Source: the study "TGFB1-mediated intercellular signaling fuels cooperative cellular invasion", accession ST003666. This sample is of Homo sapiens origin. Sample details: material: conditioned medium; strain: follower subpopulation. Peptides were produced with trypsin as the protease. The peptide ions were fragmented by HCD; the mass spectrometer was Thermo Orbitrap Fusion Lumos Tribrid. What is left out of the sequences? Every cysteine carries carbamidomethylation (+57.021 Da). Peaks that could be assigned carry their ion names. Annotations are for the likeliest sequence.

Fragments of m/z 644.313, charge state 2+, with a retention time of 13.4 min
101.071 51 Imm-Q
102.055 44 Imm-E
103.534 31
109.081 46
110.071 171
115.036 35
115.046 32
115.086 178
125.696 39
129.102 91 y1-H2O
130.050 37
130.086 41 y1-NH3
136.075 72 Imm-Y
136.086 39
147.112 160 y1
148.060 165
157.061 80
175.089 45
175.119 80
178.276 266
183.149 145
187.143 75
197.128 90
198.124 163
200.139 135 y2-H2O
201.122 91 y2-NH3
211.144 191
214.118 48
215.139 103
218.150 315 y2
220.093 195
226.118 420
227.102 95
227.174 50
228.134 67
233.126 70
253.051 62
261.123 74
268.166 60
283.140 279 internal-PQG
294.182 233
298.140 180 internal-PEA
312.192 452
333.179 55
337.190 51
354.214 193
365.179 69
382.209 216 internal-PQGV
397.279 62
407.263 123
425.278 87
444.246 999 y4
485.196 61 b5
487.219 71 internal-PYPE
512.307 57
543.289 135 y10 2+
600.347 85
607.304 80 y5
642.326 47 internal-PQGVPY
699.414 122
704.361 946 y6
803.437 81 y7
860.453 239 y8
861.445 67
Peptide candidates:
* SDPQGVPYPEAK - confident, 99%
Cleavages seen: 8 of 11; Protein: Heat shock protein 105 kDa (HSPH1, Q92598); Species: Homo sapiens; Cleavage: one end was not made by the enzyme; Residues whose order the peaks leave open: S1-D2, P3-Q4, P9-E10